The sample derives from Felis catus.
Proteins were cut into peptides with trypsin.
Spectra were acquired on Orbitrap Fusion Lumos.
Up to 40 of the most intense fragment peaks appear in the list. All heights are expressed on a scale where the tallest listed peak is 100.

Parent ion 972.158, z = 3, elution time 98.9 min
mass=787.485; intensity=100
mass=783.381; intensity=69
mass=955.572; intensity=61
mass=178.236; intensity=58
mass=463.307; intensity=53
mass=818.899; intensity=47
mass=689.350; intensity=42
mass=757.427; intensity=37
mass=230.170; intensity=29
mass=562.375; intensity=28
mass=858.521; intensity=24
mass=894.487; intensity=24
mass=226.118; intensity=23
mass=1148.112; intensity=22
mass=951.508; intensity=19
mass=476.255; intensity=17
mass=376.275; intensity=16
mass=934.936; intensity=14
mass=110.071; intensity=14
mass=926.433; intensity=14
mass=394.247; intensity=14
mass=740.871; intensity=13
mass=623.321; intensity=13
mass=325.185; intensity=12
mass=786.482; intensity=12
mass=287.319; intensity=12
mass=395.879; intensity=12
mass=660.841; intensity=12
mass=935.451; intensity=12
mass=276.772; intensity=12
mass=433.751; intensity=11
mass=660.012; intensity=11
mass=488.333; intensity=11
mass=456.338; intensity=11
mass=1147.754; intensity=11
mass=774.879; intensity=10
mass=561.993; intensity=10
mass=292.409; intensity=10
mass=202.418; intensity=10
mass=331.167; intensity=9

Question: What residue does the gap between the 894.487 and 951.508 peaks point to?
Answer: Observed 57.021, residue mass 57.021, matched to glycine (G).

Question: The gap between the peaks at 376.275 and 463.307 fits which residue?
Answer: Peak-to-peak difference 87.032; matches serine (S), residue mass 87.032.

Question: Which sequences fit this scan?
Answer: [+229.1629]-LLEGDHGPNTGGMGAYC[+57.0215]PAPQVSK[+229.1629]
P(correct): 0.99

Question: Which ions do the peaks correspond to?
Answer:
Imm-H: 110.07
internal PQ: 226.12
cleaved tag: 230.17
internal PQV: 325.19
y1: 376.28
y5++: 394.25
b2: 456.34
y2: 463.31
b7++: 476.26
y3: 562.38
b10-H2O++: 623.32
b11++: 660.84
b12++: 689.35
b5: 757.43
b14++: 783.38
y5: 787.49
b15++: 818.90
y6: 858.52
b6: 894.49
b7: 951.51
y7: 955.57

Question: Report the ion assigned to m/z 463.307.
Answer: Peak m/z 463.307 -> y2: the last 2 residues (SK), charge 1+.

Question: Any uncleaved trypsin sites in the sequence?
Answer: None.

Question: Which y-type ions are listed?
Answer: y1, y2, y3, y5, y6 and y7.

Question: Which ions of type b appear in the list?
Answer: b2, b5, b6, b7, b11, b12, b14 and b15.